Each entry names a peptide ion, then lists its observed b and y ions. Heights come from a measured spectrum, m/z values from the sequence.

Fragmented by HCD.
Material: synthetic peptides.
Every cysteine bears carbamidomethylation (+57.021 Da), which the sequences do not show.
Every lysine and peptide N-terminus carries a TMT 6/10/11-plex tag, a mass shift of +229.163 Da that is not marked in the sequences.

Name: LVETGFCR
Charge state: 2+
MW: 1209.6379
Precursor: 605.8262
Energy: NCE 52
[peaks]
175.119 (64.01) y1+
335.150 (13.00) y2+
343.254 (100.00) b1+
442.323 (52.98) b2+
482.218 (3.00) y3+
539.240 (8.00) y4+
571.365 (37.01) b3+
640.287 (12.00) y5+
672.413 (14.00) b4+
729.434 (10.00) b5+
769.330 (2.00) y6+
868.398 (3.00) y7+

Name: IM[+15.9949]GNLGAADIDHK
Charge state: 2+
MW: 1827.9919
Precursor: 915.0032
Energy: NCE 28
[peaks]
343.254 (17.50) b1+
376.276 (22.50) y1+
490.290 (5.00) b2+
513.335 (100.00) y2+
628.362 (7.50) y3+
661.354 (2.50) b4+
741.446 (20.00) y4+
743.880 (2.50) y12++
774.438 (5.00) b5+
831.460 (2.50) b6+
856.473 (5.00) y5+
902.497 (5.00) b7+
927.510 (5.00) y6+
973.534 (2.50) b8+
1055.568 (7.50) y8+
1088.561 (10.00) b9+
1316.672 (20.00) b11+

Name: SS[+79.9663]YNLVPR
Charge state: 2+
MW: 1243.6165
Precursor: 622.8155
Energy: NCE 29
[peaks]
175.119 (18.01) y1+
272.172 (100.00) y2+
317.202 (11.00) b1+
371.240 (30.00) y3+
484.201 (13.00) b2+
484.324 (11.00) y4+
598.367 (9.00) y5+
647.264 (1.00) b3+
761.307 (10.00) b4+
761.430 (29.00) y6+
874.391 (18.01) b5+
928.429 (2.00) y7+
973.459 (26.00) b6+
1070.512 (1.00) b7+

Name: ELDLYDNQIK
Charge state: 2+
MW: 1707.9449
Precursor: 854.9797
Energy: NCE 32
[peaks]
359.213 (43.99) b1+
376.276 (60.99) y1+
472.297 (20.00) b2+
489.360 (21.00) y2+
587.324 (100.00) b3+
617.418 (11.00) y3+
700.408 (31.01) b4+
731.461 (54.98) y4+
863.471 (17.00) b5+
978.498 (50.00) b6+
1009.552 (21.00) y6+
1092.541 (10.00) b7+
1122.636 (33.01) y7+
1220.600 (22.00) b8+
1237.663 (13.00) y8+
1333.684 (14.00) b9+
1350.747 (12.00) y9+

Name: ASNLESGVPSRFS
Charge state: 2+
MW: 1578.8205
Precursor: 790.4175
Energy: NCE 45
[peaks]
253.118 (20.00) y2+
301.207 (85.99) b1+
388.239 (50.00) b2+
409.219 (11.00) y3+
502.282 (100.00) b3+
593.304 (32.01) y5+
615.366 (46.00) b4+
692.373 (7.00) y6+
744.409 (60.01) b5+
749.394 (12.00) y7+
831.441 (36.01) b6+
836.426 (28.00) y8+
888.462 (64.99) b7+
987.531 (8.00) b8+

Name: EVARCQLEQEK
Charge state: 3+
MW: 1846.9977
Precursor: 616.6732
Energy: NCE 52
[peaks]
343.213 (18.01) b4++
359.213 (100.00) b1+
376.276 (48.00) y1+
423.229 (3.00) b5++
458.281 (75.98) b2+
505.318 (20.00) y2+
529.318 (50.00) b3+
543.800 (3.00) b7++
608.321 (6.00) b8++
633.377 (11.00) y3+
685.419 (5.00) b4+
745.403 (4.00) y10++
762.419 (7.00) y4+
845.450 (7.00) b5+
875.504 (2.00) y5+
973.509 (2.00) b6+

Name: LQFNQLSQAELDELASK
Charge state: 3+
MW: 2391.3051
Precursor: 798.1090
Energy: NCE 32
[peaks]
343.254 (15.55) b1+
376.276 (68.90) y1+
463.308 (93.31) y2+
471.313 (8.89) b2+
534.345 (100.00) y3+
618.381 (13.33) b3+
647.429 (26.66) y4+
710.380 (4.44) y11++
732.424 (15.55) b4+
766.922 (4.44) y12++
776.472 (31.10) y5+
860.483 (39.99) b5+
891.498 (31.10) y6+
973.567 (55.57) b6+
1004.583 (13.33) y7+
1060.599 (33.33) b7+
1133.625 (11.11) y8+
1188.657 (22.22) b8+
1259.695 (15.55) b9+
1388.737 (11.11) b10+
1419.753 (4.44) y11+

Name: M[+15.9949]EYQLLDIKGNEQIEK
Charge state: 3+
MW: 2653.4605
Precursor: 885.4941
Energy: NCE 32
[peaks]
376.276 (21.42) y1+
505.318 (14.28) y2+
618.402 (7.14) y3+
702.417 (14.28) y8++
746.461 (14.28) y4+
758.959 (100.00) y9++
804.957 (14.28) b9++
816.472 (14.28) y10++
873.014 (7.14) y11++
929.556 (7.14) y12++
1046.568 (14.28) y7+
1075.117 (7.14) y14++
1075.582 (14.28) b14++
1138.565 (14.28) b7+
1139.638 (7.14) y15++
1140.103 (7.14) b15++

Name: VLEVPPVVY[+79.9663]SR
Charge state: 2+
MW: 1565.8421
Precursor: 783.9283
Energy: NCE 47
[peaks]
175.119 (37.01) y1+
262.151 (13.00) y2+
329.239 (77.98) b1+
442.323 (52.00) b2+
505.181 (10.00) y3+
571.365 (100.00) b3+
604.249 (9.00) y4+
670.434 (41.99) b4+
767.486 (2.00) b5+
800.370 (16.00) y6+
897.423 (31.01) y7+
996.491 (3.00) y8+
1238.618 (1.00) y10+

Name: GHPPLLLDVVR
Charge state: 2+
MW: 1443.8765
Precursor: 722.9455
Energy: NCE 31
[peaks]
175.119 (21.57) y1+
274.187 (1.96) y2+
287.192 (15.69) b1+
373.256 (29.42) y3+
422.766 (1.96) b6++
424.251 (78.42) b2+
479.308 (1.96) b7++
511.324 (9.80) y9++
521.303 (3.92) b3+
536.821 (19.60) b8++
579.853 (1.96) y10++
586.355 (9.80) b9++
635.890 (3.92) b10++
924.588 (13.72) y8+
1021.640 (100.00) y9+
1072.635 (21.57) b8+
1158.699 (1.96) y10+
1270.772 (7.84) b10+

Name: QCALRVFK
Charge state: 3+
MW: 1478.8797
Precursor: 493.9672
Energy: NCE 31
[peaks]
120.081 (11.00) immonium F
262.176 (6.00) y2++
311.710 (3.00) y3++
358.229 (18.01) b1+
376.276 (60.01) y1+
389.760 (3.00) y4++
429.745 (73.00) b5++
446.303 (4.00) y5++
479.279 (15.00) b6++
481.821 (8.00) y6++
518.259 (27.00) b2+
523.344 (100.00) y2+
552.813 (15.00) b7++
589.297 (68.02) b3+
622.413 (74.02) y3+
702.381 (22.00) b4+

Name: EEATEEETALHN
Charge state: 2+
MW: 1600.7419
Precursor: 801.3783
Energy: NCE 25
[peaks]
270.120 (89.01) y2+
359.213 (5.00) b1+
383.204 (15.00) y3+
454.241 (6.00) y4+
488.255 (5.00) b2+
555.289 (10.00) y5+
660.340 (4.00) b4+
684.331 (4.00) y6+
735.352 (100.00) b11++
789.383 (7.00) b5+
813.374 (4.00) y7+
918.425 (5.00) b6+
1047.468 (12.00) b7+
1148.516 (8.00) b8+
1219.553 (23.00) b9+
1332.637 (46.00) b10+

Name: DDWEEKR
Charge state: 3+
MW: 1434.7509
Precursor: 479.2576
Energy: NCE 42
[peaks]
175.119 (56.01) y1+
266.692 (58.98) y2++
331.213 (20.00) y3++
345.197 (34.01) b1+
395.735 (4.00) y4++
460.224 (100.00) b2+
488.774 (54.98) y5++
532.377 (2.00) y2+
546.288 (18.99) y6++
646.303 (21.00) b3+
661.419 (1.00) y3+
775.346 (14.00) b4+
790.462 (1.00) y4+
904.389 (7.00) b5+

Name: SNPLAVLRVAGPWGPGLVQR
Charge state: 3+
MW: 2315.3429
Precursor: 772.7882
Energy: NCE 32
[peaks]
175.119 (100.00) y1+
431.245 (50.00) b2+
540.840 (50.00) b8++
712.419 (50.00) b5+
811.488 (50.00) b6+
824.480 (50.00) b14++
943.560 (100.00) y18++
958.059 (50.00) b17++